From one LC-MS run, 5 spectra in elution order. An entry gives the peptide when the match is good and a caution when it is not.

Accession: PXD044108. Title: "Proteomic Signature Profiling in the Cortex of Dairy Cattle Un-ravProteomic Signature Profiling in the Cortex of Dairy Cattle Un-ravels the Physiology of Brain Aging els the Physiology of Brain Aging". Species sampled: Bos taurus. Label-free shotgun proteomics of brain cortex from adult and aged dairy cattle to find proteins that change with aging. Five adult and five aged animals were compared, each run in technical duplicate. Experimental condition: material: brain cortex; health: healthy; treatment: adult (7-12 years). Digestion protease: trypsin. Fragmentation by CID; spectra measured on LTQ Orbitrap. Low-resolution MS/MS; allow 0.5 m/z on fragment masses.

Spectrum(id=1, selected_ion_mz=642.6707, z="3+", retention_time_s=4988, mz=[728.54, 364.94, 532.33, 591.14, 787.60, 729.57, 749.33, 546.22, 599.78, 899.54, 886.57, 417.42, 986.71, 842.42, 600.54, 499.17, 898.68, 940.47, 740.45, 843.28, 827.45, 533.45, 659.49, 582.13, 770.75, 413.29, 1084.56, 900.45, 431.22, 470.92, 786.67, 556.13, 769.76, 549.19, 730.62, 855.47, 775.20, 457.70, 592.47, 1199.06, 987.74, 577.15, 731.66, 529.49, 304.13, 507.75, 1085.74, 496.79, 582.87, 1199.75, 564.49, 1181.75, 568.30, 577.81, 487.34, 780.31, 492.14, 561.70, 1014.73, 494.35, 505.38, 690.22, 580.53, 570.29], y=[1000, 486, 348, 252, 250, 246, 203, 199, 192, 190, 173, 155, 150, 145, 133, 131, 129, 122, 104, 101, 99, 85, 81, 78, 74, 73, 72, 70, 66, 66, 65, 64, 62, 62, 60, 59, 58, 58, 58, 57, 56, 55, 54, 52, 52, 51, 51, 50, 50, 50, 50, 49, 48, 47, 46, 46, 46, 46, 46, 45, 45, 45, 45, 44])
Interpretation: LKTSPNEGLSGNPVDIER
Est. probability: 0.99
Theoretical neutral mass: 1924.9854 Da; Error: +2.5 ppm; Precursor neutral mass: 1924.990 Da
Identified fragments:
* 304.13 = y2+
* 417.42 = y3+
* 532.33 = y4+
* 728.54 = y6+
* 364.94 = y6++
* 842.42 = y7+
* 899.54 = y8+
* 986.71 = y9+
* 749.33 = y14++
* 827.45 = b8+
* 940.47 = b9+
* 470.92 = b9++
* 1084.56 = b11+
* 599.78 = b12++
* 413.29 = b4-NH3+
* 591.14 = b12-H2O++
* 533.45 = y4+ M+1
* 729.57 = y6+ M+1
* 900.45 = y8+ M+1
* 987.74 = y9+ M+1
* 1085.74 = b11+ M+1

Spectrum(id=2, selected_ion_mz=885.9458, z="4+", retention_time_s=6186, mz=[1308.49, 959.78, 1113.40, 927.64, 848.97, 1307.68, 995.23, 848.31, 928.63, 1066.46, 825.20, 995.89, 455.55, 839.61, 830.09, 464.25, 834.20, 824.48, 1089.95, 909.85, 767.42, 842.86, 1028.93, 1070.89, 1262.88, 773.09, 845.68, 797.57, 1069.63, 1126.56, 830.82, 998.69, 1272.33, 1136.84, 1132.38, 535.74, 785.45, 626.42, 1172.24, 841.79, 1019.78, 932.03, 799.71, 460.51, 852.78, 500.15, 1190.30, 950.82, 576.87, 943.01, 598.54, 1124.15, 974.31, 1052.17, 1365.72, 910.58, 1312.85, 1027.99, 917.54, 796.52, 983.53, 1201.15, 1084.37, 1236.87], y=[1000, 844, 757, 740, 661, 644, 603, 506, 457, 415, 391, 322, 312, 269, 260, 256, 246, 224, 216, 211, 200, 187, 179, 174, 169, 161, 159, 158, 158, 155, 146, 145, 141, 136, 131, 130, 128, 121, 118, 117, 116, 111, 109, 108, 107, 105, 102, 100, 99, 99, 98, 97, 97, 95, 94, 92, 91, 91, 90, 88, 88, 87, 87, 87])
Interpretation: RAEVPQSQEHWLGQAAEAPEQEAAPGGTGVLAAGK
Est. probability: 0.90
Theoretical neutral mass: 3539.7393 Da; Error: +4.2 ppm; From protein: Microtubule associated protein 6 (MAP6, E1B919); Protein positions: 300-334; Precursor neutral mass: 3539.754 Da
Identified fragments:
* 927.64 = y11+
* 998.69 = y12+
* 1069.63 = y13+
* 1190.30 = y25++
* 839.61 = y26+++
* 959.78 = b17++
* 995.23 = b18++
* 1172.24 = b21++
* 1236.87 = b22++
* 1272.33 = b23++
* 1307.68 = b24++
* 1113.40 = b33+++
* 910.58 = y11-NH3+
* 928.63 = y11+ M+1

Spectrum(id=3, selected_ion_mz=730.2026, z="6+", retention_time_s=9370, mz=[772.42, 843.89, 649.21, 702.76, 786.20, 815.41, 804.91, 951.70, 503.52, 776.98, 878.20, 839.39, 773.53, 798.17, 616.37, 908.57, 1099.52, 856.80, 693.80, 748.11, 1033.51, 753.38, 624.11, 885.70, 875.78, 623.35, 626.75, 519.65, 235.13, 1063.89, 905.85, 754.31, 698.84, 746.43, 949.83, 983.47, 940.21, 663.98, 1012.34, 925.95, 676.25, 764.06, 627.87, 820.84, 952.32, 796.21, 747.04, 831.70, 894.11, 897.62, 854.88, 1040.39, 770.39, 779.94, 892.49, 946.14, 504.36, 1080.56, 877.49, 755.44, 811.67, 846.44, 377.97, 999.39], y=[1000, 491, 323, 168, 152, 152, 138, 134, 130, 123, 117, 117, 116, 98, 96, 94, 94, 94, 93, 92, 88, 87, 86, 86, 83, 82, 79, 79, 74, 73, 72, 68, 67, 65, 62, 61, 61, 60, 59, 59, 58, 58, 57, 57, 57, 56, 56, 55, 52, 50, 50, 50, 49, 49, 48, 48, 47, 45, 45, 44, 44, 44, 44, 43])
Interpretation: LATEKNDPHLC[+57.0215]DFIETHYLNEQVEAIKELGDHITNLR
Est. probability: 0.90
Theoretical neutral mass: 4375.1543 Da; Error: +4.0 ppm; Precursor neutral mass: 4375.172 Da
Identified fragments:
* 616.37 = y5+
* 753.38 = y6+
* 693.80 = y18+++
* 786.20 = y20+++
* 1033.51 = y26+++
* 772.42 = b7+
* 892.49 = b15++
* 503.52 = y4+ or b9++
* 804.91 = y14++ or b20+++
* 908.57 = y8-NH3+ or y23+++
* 773.53 = b7+ M+1

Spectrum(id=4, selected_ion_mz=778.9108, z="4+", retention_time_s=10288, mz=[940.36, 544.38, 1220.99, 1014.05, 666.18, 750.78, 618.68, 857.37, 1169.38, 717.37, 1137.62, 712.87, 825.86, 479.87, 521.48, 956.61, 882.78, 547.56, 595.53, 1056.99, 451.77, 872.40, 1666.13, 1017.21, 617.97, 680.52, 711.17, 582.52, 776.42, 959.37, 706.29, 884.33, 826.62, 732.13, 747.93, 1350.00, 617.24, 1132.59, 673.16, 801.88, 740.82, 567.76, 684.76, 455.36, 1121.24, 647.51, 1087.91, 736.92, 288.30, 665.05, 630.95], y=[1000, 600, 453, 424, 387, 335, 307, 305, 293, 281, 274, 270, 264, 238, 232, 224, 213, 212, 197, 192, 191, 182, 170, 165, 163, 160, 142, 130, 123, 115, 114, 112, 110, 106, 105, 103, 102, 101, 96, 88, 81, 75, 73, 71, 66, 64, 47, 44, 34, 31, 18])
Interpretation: VFRPSTLASQFDLPADFFNLTAEEIKR
Est. probability: 0.90
Theoretical neutral mass: 3111.6029 Da; Error: +3.6 ppm; From protein: UBX domain-containing protein 6 (UBXN6, Q2KIJ6); Protein positions: 276-302; Precursor neutral mass: 3111.614 Da
Identified fragments:
* 1220.99 = y10+
* 684.76 = y11++
* 825.86 = y14++
* 882.78 = y15++
* 940.36 = y16++
* 1121.24 = y19++
* 747.93 = y19+++
* 956.61 = y25+++
* 872.40 = b8+
* 544.38 = b10++
* 617.97 = b11++
* 732.13 = b13++
* 959.37 = y8+ or b9+

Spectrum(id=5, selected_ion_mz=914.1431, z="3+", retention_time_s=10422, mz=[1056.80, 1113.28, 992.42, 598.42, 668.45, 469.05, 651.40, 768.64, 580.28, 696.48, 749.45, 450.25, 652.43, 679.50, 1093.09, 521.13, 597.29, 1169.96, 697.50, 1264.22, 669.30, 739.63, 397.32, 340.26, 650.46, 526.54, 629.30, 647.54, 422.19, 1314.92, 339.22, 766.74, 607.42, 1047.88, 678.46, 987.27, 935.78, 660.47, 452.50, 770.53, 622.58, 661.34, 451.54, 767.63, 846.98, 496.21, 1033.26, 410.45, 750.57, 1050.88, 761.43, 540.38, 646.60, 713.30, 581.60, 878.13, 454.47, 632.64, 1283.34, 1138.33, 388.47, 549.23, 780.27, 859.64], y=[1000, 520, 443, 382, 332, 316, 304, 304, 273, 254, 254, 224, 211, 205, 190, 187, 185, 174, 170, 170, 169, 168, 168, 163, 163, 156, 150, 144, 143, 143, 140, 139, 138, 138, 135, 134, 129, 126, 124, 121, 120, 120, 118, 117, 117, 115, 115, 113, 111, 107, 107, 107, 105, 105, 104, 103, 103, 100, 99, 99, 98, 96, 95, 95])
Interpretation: ITGMLLEIDNSELLHMLESPESLR
Est. probability: 0.30
Precursor neutral mass: 2739.407 Da
Identified fragments:
* 713.30 = y12++
* 878.13 = y15++
* 935.78 = y16++
* 992.42 = y17++
* 1056.80 = y18++
* 1113.28 = y19++
* 1169.96 = y20++
* 780.27 = y20+++
* 629.30 = b6+
* 768.64 = y13-H2O++